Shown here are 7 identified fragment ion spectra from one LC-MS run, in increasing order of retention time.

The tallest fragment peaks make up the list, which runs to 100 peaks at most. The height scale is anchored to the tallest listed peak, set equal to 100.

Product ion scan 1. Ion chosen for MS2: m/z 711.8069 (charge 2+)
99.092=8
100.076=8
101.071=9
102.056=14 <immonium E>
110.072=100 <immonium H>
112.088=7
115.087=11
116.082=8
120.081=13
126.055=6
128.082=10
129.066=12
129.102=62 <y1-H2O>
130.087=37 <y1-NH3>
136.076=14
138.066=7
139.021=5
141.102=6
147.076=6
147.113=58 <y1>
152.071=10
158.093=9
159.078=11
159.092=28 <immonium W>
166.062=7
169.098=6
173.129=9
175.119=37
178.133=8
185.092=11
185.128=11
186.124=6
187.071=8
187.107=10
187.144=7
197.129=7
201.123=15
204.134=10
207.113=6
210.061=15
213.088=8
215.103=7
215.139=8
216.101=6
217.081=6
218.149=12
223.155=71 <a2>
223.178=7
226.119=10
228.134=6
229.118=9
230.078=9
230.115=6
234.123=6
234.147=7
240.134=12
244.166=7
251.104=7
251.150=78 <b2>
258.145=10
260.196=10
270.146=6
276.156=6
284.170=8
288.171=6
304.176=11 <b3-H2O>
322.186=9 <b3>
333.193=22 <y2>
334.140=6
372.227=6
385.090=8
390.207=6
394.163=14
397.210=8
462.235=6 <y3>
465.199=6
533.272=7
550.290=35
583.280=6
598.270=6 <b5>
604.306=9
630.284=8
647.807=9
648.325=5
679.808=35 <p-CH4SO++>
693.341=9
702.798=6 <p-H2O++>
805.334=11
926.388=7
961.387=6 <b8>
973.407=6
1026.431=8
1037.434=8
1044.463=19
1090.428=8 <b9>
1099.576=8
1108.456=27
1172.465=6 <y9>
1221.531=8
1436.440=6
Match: HLAM[+15.9949]EM[+15.9949]SEEWK
Estimated probability: 99%
Mass error: +2.6 ppm

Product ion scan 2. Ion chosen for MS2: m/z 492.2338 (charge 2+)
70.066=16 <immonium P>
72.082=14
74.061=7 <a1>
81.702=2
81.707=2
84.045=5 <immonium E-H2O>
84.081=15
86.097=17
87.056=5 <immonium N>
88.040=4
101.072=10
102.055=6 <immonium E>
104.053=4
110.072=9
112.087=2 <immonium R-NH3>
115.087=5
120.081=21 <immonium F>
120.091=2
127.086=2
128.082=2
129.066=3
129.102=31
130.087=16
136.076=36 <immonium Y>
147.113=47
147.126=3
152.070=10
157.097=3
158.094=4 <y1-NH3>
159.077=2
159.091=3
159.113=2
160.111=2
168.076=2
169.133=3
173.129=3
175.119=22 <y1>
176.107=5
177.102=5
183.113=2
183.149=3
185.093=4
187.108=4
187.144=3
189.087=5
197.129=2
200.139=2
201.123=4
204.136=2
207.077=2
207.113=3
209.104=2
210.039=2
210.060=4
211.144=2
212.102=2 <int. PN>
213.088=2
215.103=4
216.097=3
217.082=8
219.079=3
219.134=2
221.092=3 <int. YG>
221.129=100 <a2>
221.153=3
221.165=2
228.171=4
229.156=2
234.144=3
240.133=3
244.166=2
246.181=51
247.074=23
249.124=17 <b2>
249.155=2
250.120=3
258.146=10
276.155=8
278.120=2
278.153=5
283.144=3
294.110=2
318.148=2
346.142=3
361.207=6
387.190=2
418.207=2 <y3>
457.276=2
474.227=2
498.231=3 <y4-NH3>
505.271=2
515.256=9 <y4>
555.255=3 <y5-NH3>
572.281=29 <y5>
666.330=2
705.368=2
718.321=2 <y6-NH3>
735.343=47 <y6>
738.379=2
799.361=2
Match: TFYGPNER
Estimated probability: 99%
Mass error: +2.2 ppm

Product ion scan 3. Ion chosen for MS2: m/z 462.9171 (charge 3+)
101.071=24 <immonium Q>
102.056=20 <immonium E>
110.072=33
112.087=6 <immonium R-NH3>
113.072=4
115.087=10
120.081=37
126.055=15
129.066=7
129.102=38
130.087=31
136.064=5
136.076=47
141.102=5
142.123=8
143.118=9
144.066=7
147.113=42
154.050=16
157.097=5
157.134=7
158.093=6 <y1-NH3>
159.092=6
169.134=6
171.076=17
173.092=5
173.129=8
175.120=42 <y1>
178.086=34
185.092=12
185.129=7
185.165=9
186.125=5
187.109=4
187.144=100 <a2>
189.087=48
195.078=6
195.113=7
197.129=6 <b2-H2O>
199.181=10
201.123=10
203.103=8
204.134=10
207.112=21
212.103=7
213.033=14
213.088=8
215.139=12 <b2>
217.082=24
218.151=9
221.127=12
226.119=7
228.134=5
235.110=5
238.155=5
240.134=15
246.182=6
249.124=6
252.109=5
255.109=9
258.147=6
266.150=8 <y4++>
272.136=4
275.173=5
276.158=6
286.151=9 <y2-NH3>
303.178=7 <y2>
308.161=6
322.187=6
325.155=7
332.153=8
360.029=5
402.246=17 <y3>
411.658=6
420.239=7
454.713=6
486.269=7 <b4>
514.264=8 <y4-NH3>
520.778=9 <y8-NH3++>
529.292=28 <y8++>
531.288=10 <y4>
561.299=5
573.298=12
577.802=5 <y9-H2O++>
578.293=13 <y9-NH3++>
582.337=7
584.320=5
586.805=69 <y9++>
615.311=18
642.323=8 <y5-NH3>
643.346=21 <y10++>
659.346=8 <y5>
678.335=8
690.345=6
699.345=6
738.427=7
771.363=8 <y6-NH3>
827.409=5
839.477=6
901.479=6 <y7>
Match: TIDRLEQEVQR
Estimated probability: 99%
Mass error: +2.3 ppm

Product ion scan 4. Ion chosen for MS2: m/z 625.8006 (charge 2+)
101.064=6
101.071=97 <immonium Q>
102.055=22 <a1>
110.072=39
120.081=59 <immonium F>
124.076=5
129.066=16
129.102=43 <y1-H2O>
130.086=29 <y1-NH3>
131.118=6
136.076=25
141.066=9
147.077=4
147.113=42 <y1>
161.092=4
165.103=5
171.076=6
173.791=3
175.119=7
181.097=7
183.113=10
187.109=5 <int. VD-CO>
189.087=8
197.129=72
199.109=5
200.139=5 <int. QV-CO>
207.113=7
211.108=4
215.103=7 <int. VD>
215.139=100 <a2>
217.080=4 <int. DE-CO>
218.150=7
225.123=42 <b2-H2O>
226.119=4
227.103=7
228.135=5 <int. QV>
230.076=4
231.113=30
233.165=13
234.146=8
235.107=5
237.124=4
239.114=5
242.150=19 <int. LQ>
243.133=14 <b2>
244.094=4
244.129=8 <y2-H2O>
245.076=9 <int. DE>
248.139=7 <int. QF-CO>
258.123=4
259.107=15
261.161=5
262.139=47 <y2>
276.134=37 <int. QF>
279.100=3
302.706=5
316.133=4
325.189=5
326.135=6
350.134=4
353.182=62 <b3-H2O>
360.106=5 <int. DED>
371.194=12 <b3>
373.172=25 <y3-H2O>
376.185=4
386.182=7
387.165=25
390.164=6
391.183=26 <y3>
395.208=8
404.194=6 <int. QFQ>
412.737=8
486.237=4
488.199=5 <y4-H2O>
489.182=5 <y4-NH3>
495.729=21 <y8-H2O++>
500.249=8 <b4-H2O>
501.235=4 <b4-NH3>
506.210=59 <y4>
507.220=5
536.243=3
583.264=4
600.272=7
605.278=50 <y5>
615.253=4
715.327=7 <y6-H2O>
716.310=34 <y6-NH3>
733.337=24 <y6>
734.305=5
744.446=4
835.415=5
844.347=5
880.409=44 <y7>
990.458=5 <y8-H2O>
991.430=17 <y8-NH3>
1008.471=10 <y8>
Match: ELQFQVDEDK
Estimated probability: 99%
Mass error: +3.2 ppm

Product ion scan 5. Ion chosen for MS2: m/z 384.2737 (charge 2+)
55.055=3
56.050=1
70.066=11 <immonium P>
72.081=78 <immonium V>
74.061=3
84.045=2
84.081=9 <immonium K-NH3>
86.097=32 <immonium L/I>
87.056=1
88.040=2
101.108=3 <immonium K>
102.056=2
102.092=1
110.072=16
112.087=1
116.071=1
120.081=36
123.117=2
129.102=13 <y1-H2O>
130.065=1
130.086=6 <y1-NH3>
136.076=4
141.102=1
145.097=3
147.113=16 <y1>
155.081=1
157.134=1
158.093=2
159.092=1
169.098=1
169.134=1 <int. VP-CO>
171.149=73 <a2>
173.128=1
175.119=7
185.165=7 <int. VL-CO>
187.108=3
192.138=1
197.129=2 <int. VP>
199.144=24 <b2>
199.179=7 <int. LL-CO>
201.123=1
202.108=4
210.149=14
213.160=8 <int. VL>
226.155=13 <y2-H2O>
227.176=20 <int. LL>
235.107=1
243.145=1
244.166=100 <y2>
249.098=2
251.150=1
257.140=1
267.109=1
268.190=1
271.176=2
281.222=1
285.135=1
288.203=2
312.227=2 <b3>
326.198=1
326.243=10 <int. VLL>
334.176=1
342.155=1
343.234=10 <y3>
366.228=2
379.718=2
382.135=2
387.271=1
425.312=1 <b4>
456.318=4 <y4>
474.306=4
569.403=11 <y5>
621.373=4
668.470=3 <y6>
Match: VVLLVPK
Estimated probability: 99%
Mass error: +1.5 ppm

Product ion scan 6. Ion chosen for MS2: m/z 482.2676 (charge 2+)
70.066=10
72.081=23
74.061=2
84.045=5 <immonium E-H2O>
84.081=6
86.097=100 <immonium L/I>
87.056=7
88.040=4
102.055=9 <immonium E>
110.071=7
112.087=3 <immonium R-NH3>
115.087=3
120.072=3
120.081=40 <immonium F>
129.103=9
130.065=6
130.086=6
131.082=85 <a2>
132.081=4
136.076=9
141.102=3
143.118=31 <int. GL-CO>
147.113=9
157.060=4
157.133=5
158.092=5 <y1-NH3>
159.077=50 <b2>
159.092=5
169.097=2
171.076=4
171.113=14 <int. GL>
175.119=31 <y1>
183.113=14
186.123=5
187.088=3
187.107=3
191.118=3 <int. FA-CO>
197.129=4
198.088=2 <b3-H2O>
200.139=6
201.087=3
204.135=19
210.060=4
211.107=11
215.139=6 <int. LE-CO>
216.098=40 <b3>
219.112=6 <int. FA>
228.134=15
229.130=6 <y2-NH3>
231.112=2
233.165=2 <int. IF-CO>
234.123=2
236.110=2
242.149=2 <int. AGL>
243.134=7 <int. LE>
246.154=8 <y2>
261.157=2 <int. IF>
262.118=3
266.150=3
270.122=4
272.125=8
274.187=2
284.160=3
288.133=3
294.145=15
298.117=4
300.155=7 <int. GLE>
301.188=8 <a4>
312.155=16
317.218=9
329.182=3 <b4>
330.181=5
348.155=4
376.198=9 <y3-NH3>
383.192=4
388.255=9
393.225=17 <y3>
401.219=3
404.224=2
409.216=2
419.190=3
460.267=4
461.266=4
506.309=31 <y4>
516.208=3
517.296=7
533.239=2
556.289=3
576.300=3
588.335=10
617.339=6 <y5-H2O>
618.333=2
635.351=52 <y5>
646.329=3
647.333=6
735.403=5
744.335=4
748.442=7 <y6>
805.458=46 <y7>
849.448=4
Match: SAGLEIFAR
Estimated probability: 99%
Mass error: +2.2 ppm

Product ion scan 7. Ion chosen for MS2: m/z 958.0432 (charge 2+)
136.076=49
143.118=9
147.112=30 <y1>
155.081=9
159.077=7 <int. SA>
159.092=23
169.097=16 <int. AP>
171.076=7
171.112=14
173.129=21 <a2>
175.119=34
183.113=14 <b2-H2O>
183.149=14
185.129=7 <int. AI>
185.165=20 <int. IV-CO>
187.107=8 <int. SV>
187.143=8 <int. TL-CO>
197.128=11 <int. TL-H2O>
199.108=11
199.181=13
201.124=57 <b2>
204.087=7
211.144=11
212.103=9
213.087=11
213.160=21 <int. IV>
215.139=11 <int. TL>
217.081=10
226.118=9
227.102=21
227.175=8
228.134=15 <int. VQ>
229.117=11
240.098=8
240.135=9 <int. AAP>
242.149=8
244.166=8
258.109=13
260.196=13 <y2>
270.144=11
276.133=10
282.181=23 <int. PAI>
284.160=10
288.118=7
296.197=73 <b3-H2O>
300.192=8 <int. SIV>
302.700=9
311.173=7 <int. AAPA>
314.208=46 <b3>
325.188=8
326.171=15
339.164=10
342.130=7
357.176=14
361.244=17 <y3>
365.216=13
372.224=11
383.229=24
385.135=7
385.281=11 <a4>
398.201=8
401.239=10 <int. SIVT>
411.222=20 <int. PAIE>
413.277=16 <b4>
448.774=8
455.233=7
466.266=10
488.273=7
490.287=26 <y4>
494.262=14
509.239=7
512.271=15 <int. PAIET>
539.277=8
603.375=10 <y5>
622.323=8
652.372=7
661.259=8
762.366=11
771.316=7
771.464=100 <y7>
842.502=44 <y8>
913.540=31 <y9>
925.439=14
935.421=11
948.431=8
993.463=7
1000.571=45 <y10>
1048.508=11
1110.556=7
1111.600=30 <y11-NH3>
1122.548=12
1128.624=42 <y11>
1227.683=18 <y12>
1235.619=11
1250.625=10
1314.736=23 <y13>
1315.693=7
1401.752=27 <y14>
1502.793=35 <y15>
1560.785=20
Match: LSIVTSSVQSAAPAIETLK
Estimated probability: 99%
Mass error: +2.3 ppm

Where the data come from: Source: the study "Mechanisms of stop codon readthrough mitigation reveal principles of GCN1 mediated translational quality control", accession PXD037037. Species listed for the study: Caenorhabditis elegans and Homo sapiens. The digestion used trypsin. Acquired on Q Exactive HF with HCD.